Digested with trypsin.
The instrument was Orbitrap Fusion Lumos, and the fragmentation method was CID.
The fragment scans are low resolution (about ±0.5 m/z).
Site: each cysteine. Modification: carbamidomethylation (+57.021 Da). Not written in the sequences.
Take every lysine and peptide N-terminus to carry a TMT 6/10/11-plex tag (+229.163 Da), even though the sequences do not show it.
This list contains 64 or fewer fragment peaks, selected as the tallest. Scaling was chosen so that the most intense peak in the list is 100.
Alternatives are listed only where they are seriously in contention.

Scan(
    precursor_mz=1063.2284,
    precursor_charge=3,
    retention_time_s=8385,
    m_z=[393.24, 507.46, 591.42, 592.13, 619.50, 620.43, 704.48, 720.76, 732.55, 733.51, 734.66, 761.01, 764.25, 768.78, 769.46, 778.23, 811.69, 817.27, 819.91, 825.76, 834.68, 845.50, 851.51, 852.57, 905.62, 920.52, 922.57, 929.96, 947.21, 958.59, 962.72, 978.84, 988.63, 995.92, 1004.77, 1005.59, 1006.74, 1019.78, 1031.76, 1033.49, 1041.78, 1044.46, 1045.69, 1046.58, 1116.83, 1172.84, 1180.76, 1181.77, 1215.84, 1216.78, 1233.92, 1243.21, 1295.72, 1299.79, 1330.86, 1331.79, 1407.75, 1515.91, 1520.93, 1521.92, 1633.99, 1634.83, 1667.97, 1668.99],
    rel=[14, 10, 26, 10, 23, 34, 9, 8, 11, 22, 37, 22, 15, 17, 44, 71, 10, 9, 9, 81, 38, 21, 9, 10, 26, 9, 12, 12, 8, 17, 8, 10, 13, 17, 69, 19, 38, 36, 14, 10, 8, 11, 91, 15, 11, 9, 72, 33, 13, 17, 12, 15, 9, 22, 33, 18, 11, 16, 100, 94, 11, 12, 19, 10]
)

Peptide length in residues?
26 residues in total.

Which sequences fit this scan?
TSENLALTGVDHSLPQDGSNAFISQK, 99%

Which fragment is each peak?
* 591.42 = y3
* 620.43 = y15^3+
* 704.48 = y4
* 734.66 = b12^2+
* 761.01 = y12^2+
* 778.23 = b13^2+
* 825.76 = b14-H2O^2+
* 834.68 = b14^2+
* 845.50 = b6
* 851.51 = y5
* 905.62 = y6-NH3
* 920.52 = y15-H2O^2+
* 922.57 = y6
* 929.96 = y15^2+
* 947.21 = b16^2+
* 958.59 = b7
* 1004.77 = b17^2+
* 1033.49 = b18^2+
* 1116.83 = b9
* 1180.76 = y9
* 1181.77 = y9 13C
* 1215.84 = b10
* 1233.92 = b22-H2O^2+
* 1295.72 = y10
* 1330.86 = b11
* 1331.79 = b11 13C
* 1520.93 = y12
* 1521.92 = y12 13C
* 1633.99 = y13
* 1634.83 = y13 13C
* 1667.97 = b14
* 1668.99 = b14 13C

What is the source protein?
Cyclin-T1 (CCNT1, O60563), residues 351 to 376.

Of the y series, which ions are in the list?
y3, y4, y5, y6, y9, y10, y12, y13 and y15.